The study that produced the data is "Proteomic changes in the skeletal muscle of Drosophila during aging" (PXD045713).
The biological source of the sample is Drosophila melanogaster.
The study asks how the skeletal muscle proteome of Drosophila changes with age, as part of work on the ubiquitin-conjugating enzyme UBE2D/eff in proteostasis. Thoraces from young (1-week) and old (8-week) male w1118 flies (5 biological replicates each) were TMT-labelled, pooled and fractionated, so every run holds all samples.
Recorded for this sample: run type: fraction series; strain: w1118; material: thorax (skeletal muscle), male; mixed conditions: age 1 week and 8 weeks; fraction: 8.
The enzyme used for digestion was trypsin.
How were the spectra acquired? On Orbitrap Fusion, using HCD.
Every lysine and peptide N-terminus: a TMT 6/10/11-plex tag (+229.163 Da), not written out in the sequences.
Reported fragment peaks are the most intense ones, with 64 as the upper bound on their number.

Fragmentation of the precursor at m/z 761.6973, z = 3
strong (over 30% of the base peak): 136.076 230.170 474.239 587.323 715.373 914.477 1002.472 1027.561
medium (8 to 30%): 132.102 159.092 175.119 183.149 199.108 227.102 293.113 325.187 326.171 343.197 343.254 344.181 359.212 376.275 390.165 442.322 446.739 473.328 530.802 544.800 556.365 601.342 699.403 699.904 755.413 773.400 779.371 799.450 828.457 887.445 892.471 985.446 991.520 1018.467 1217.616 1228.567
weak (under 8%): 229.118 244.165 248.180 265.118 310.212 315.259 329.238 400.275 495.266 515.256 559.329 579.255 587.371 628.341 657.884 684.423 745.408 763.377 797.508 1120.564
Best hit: EDLWNDPEYLSLM[Oxidation]QER
Reliability: confident
Mods: oxidation on M13 | Explained intensity: 46% | Bonds covered: 10 of 15 | Protein: Protein NipSnap (Nipsnap, Q9VXK0) | Protein positions: 129-144 | Taxon: Drosophila melanogaster | Observed mass: 2282.070 Da
Fragment matches: 175.119 y(1), 579.255 y(4), 779.371 y(6), 359.212 b(1), 474.239 b(2), 587.323 b(3), 773.400 b(4), 887.445 b(5), 1002.472 b(6), 1228.567 b(8), 515.256 y(4)-CH4SO, 628.341 y(5)-CH4SO, 715.373 y(6)-CH4SO, 828.457 y(7)-CH4SO, 991.520 y(8)-CH4SO, 1120.564 y(9)-CH4SO, 1217.616 y(10)-CH4SO, 985.446 b(6)-NH3, 559.329 a(3), 745.408 a(4), 390.165 internal PEY, 136.076 immonium Y, 159.092 immonium W, 230.170 whole tag